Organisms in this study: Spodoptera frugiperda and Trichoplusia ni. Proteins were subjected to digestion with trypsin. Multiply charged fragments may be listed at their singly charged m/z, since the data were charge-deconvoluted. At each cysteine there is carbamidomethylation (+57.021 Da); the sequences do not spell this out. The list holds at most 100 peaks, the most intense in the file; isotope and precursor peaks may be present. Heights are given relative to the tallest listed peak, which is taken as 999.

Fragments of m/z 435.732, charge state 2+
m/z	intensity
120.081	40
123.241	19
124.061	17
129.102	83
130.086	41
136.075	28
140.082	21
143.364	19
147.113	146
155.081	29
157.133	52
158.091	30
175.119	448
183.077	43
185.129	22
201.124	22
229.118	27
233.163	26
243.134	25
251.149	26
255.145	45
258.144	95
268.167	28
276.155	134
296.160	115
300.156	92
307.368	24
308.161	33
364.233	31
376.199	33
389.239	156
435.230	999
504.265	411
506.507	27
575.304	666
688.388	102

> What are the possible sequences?
[Gln->pyro-Glu]-QALADLEK, very strong

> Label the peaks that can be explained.
- y5+, 575.304
- y4+, 504.265
- y3+, 389.239
- y1+, 147.113
- y2+, 276.155
- b3+, 296.160
- y6+, 688.388
- y2-H2O+, 258.144
- internal-LAD, 300.156
- y1-H2O+, 129.102
- internal-AL-CO, 157.133
- b2+, 183.077
- y1-NH3+, 130.086
- a2+, 155.081
- a3+, 268.167
- internal-DL, 229.118
- internal-LE, 243.134
- internal-AL, 185.129
- internal-DL-CO, 201.124